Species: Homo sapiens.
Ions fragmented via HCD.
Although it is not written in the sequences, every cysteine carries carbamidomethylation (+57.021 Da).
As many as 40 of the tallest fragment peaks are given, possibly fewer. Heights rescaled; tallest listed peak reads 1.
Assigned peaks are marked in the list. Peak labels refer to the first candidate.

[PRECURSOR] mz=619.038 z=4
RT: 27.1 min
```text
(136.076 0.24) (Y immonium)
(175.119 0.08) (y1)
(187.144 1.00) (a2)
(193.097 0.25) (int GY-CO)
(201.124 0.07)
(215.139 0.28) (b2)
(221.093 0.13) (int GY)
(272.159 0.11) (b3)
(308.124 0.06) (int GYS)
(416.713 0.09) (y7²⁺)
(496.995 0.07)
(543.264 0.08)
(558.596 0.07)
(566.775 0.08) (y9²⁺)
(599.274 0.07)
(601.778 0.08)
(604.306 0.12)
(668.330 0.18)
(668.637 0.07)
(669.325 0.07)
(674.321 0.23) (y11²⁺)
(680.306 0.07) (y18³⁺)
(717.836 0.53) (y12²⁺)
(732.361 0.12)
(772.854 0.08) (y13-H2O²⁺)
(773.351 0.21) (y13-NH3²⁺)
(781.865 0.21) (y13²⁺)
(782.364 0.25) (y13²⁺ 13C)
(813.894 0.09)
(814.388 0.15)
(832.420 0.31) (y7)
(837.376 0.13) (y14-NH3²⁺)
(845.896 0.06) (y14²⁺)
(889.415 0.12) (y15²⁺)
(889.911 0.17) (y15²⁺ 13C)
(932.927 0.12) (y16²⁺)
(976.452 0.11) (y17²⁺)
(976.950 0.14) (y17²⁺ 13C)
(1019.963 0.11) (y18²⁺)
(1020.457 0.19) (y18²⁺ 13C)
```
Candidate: TLGYSSSSQQSSQYHPSHQAHR - high
Explained intensity: 81%
Source protein: Cyclin-dependent kinase 19 (CDK19, Q9BWU1)
Taxon: Homo sapiens
Measured neutral mass: 2472.123 Da